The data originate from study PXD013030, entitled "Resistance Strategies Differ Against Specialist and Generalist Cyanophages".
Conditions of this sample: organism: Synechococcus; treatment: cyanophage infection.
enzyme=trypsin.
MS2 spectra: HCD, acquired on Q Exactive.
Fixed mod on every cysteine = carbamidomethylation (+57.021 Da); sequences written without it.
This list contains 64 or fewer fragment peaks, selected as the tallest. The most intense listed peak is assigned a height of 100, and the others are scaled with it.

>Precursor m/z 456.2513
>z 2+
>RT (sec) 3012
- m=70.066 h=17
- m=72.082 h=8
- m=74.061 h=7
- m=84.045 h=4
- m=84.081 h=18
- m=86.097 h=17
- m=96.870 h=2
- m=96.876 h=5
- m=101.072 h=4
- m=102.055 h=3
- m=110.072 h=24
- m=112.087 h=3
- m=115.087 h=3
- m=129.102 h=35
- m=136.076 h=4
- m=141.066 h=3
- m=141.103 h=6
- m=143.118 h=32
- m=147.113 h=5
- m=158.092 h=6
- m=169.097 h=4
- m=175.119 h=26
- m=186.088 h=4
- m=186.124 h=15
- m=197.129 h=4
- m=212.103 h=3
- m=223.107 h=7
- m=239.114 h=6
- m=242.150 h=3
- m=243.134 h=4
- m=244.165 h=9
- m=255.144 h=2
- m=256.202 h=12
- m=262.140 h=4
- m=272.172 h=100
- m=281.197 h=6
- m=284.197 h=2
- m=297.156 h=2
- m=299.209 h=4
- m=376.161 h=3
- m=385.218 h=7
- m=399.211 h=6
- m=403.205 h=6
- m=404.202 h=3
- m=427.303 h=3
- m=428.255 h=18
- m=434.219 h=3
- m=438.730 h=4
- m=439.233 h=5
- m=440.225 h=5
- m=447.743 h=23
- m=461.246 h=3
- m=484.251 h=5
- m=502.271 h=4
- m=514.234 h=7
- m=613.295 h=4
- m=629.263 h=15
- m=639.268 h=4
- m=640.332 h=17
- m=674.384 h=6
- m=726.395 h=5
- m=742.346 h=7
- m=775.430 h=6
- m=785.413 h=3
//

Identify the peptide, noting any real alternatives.
* GKLEPDPR, confident

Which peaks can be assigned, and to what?
272.172 → y2
175.119 → y1
447.743 → parent-NH3++
84.081 → imm K-NH3
428.255 → b4
70.066 → imm P
640.332 → b6
86.097 → imm L/I
186.124 → b2
158.092 → y1-NH3
281.197 → b3-H2O
484.251 → y4
299.209 → b3
243.134 → LE internal
613.295 → y5
84.045 → imm E-H2O
169.097 → b2-NH3
112.087 → imm R-NH3
102.055 → imm E
255.144 → y2-NH3